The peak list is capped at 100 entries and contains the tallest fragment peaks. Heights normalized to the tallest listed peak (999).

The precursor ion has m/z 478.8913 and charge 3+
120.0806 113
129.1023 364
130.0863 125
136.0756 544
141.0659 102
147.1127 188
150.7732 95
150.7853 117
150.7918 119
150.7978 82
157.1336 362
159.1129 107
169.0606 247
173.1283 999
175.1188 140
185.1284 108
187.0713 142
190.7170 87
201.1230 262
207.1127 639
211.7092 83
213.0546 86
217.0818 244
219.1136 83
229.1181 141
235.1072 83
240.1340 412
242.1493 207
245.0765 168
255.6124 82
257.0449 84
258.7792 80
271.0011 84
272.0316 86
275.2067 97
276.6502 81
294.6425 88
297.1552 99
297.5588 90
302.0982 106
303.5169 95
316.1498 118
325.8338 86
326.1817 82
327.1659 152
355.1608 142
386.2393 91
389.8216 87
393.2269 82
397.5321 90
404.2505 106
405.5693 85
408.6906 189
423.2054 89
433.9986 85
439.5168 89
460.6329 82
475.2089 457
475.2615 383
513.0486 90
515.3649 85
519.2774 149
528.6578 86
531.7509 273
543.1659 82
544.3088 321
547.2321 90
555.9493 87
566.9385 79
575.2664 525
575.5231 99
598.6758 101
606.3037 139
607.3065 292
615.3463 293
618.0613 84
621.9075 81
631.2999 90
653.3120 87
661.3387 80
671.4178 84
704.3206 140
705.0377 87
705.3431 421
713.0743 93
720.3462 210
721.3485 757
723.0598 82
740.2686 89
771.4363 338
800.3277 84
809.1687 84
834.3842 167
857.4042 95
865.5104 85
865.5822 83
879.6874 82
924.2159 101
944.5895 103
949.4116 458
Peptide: EGVSLDEGEDEKK
P(correct): 99%
Mods: none | Chemical formula: C58H95N15O27 | Calculated mass: 1433.6522 Da | Cleavages seen: 11 of 12 | Protein's organism: Chlamydomonas reinhardtii | Neutral mass: 1433.652 Da
Identified fragments: 129.1023 y1-H2O, 130.0863 y1-NH3, 147.1127 y1, 169.0606 b2-H2O, 187.0713 b2, 275.2067 y2, 302.0982 internal DEG, 316.1498 y5-NH3 2+, 355.1608 b4-H2O, 386.2393 y3-H2O, 404.2505 y3, 408.6906 y7-H2O 2+, 475.2089 y8 2+, 519.2774 y4, 531.7509 y9 2+, 575.2664 y10 2+, 653.3120 y12 2+, 705.3431 y6, 834.3842 y7, 949.4116 y8

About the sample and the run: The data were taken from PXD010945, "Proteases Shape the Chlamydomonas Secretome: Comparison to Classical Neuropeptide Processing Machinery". Sample: Chlamydomonas reinhardtii. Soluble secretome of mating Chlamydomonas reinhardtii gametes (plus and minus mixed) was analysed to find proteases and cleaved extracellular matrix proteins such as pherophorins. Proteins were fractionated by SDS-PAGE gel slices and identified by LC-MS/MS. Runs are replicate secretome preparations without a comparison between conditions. The sample: material: soluble secretome of mating gametes; extract: SDS-PAGE gel slice, tryptic digest. Enzyme used for proteolysis: trypsin. The instrument used was Orbitrap Fusion.